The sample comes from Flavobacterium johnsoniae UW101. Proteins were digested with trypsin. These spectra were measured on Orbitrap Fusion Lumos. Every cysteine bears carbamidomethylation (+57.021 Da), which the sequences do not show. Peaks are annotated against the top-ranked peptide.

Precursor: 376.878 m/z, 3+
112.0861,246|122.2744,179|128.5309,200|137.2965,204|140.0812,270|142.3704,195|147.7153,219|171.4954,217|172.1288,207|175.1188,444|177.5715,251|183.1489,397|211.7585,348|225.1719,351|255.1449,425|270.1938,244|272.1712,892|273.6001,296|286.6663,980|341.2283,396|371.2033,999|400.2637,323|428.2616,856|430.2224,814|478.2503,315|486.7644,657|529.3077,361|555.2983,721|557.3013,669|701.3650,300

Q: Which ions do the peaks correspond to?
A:
mz,ion
112.0861,imm R-NH3
175.1188,y(1)+
255.1449,y(2)-NH3+
270.1938,b(2)+
272.1712,y(2)+
286.6663,y(5)++
341.2283,b(3)+
371.2033,precursor-NH3+++
400.2637,a(4)+
428.2616,b(4)+
430.2224,y(8)++
478.2503,y(9)-NH3++
486.7644,y(9)++
529.3077,a(5)+
555.2983,y(5)-NH3+
557.3013,b(5)+

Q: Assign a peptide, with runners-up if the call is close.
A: RLASEGSRPR (0.99)

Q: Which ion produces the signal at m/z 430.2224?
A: At m/z 430.2224 the ion is y(8)++, which denotes the last 8 residues (ASEGSRPR), charge 2+.

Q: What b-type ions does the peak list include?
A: b2, b3, b4 and b5.